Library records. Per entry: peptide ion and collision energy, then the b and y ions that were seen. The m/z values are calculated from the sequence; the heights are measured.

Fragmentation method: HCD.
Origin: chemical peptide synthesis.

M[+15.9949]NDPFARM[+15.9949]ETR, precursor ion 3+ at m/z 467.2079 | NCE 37
(175.119 39.6%) <y1>
(262.086 11.5%) <b2>
(276.167 100.0%) <y2>
(354.677 3.6%) <y5 2+>
(377.113 6.3%) <b3>
(390.195 14.2%) <y6 2+>
(405.209 7.2%) <y3>
(463.729 21.4%) <y7 2+>
(512.256 76.3%) <y8 2+>
(552.245 4.0%) <y4>
(569.769 4.8%) <y9 2+>
(626.791 2.2%) <y10 2+>
(926.451 0.7%) <y7>

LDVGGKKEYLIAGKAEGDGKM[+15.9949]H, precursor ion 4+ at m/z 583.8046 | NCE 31
(156.077 82.9%) <y1>
(229.118 94.8%) <b2>
(244.618 15.8%) <y4 2+>
(303.112 15.1%) <y2>
(328.187 12.2%) <b3>
(330.642 6.2%) <y6 2+>
(372.842 3.0%) <y11 3+>
(385.208 2.9%) <b4>
(395.163 4.6%) <y7 2+>
(410.536 9.5%) <y12 3+>
(414.235 6.0%) <b8 2+>
(430.682 12.4%) <y8 2+>
(442.230 2.5%) <b5>
(448.231 2.9%) <y13 3+>
(488.229 20.7%) <y4>
(494.729 6.9%) <y9 2+>
(495.766 7.2%) <b9 2+>
(523.240 35.7%) <y10 2+>
(552.308 16.9%) <b10 2+>
(558.759 100.0%) <y11 2+>
(570.325 3.5%) <b6>
(588.298 4.4%) <y16 3+>
(603.255 5.8%) <y5>
(608.850 13.8%) <b11 2+>
(615.301 78.7%) <y12 2+>
(630.996 2.9%) <y17 3+>
(644.369 4.0%) <b12 2+>
(650.003 11.0%) <y18 3+>
(660.277 27.3%) <y6>
(669.011 95.4%) <y19 3+>
(671.843 22.6%) <y13 2+>
(677.369 4.7%) <b20 3+>
(698.420 2.8%) <b7>
(702.033 79.5%) <y20 3+>
(736.927 2.6%) <b14 2+>
(740.376 73.3%) <y21 3+>
(753.375 9.5%) <y14 2+>
(789.320 15.2%) <y7>
(817.896 7.5%) <y15 2+>
(827.462 5.8%) <b8>
(836.967 3.1%) <b16 2+>
(860.357 22.8%) <y8>
(881.943 5.2%) <y16 2+>
(922.991 3.6%) <b18 2+>
(990.525 11.6%) <b9>
(1015.549 6.5%) <b20 2+>
(1045.473 6.1%) <y10>
(1103.609 10.6%) <b10>
(1116.510 2.8%) <y11>
(1216.694 2.6%) <b11>

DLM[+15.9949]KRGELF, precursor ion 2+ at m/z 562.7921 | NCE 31
(166.086 39.3%) <y1>
(229.118 30.9%) <b2>
(448.737 55.9%) <y7 2+>
(480.253 49.6%) <b8 2+>
(749.430 100.0%) <y6>
(846.414 37.7%) <b7>

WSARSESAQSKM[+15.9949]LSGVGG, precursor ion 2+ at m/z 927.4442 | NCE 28
(376.183 16.0%) <y5>
(609.797 14.0%) <b11 2+>
(683.314 29.6%) <b12 2+>
(717.331 35.3%) <b6>
(739.856 42.7%) <b13 2+>
(764.397 14.9%) <y8>
(783.372 36.2%) <b14 2+>
(804.363 13.8%) <b7>
(811.883 21.8%) <b15 2+>
(851.429 16.3%) <y9>
(861.417 73.8%) <b16 2+>
(875.401 42.4%) <b8>
(889.928 18.4%) <b17 2+>
(1003.459 100.0%) <b9>
(1090.491 43.2%) <b10>
(1218.586 81.3%) <b11>
(1365.622 14.4%) <b12>

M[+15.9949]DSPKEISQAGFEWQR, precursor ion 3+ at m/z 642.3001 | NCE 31
(175.119 13.0%) <y1>
(263.070 21.6%) <b2>
(303.178 7.6%) <y2>
(350.102 9.0%) <b3>
(383.188 8.1%) <y5 2+>
(409.192 2.2%) <b7 2+>
(452.708 4.2%) <b8 2+>
(489.257 30.6%) <y3>
(516.737 10.0%) <b9 2+>
(552.255 4.2%) <b10 2+>
(580.766 3.6%) <b11 2+>
(618.299 36.6%) <y4>
(704.292 10.6%) <b6>
(765.368 24.1%) <y5>
(788.399 2.4%) <y13 2+>
(817.376 12.3%) <b7>
(822.389 100.0%) <y6>
(831.915 3.7%) <y14 2+>
(889.429 2.9%) <y15 2+>
(893.426 54.4%) <y7>
(904.408 7.0%) <b8>
(1021.485 8.9%) <y8>
(1032.467 3.9%) <b9>
(1108.517 7.6%) <y9>

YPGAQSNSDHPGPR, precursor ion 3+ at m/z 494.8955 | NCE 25
(175.119 5.7%) <y1>
(213.627 5.7%) <y4 2+>
(261.123 13.8%) <b2>
(282.156 10.7%) <y5 2+>
(318.145 3.3%) <b3>
(329.193 2.6%) <y3>
(389.182 4.4%) <b4>
(426.246 37.1%) <y4>
(440.207 3.8%) <y8 2+>
(483.723 14.9%) <y9 2+>
(529.220 20.1%) <b10 2+>
(547.752 15.5%) <y10 2+>
(563.305 4.4%) <y5>
(583.271 11.3%) <y11 2+>
(611.782 100.0%) <y12 2+>
(660.308 50.4%) <y13 2+>
(920.374 11.2%) <b9>